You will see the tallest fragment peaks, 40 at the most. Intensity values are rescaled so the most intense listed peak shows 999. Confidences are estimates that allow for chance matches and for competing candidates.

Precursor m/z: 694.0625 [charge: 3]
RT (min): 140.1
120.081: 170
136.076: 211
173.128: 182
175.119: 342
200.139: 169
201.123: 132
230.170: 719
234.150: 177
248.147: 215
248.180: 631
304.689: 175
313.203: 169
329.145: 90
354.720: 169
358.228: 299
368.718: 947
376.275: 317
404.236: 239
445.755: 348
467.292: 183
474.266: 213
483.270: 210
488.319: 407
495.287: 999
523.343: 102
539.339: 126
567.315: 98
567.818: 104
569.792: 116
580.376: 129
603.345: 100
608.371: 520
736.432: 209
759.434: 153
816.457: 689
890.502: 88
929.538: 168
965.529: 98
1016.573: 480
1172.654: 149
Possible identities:
#1 (tmt)-QHLQATGVSLGGVDLTVR, 0.99
Formula: C87[13C]4H155N26[15N]O28 | Monoisotopic mass: 2079.1639 Da | Explained intensity: 79% | Backbone bonds with an ion: 14 of 17 | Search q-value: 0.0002 | From protein: Cullin-3 (CUL3, Q13618) | Organism: Homo sapiens | Order not shown by the fragments: G12-V13, L15-V17
Explained peaks: y1 +R 175.12 | y4 +LTV 488.32 | y5 +D 603.35 | y7 +GV 759.43 | y8 +G 816.46 | y9 +L 929.54 | y10 +S 1016.57 | y12 +GV 1172.65 | b1 +(tmt)-Q 358.23 | b2 +H 495.29 | b2(2+) 248.15 | b3 +L 608.37 | b3(2+) 304.69 | b4 +Q 736.43 | b4(2+) 368.72 | b5(2+) +A 404.24 | b7 +TG 965.53 | b7(2+) 483.27 | b6-H2O 890.50 | b6-H2O(2+) 445.76 | b7-H2O(2+) 474.27 | b9-H2O(2+) 567.32 | a2 467.29 | a3 580.38 | int(SL-CO) 173.13 | int(SL) 201.12 | int(GGVD) 329.15 | intact tag 230.17 | b9-H2O(2+)+i 567.82

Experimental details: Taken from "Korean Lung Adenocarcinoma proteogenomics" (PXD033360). Source organism: Homo sapiens. Conditions of this sample: material: lung tissue; clinical group: never-smoker lung adenocarcinoma without EGFR or ALK alteration; extract: tryptic peptides, high-pH reversed-phase fraction, global proteome; fraction: 24. Proteins were subjected to digestion with trypsin. Fragmentation was carried out by HCD, with Q Exactive as the instrument.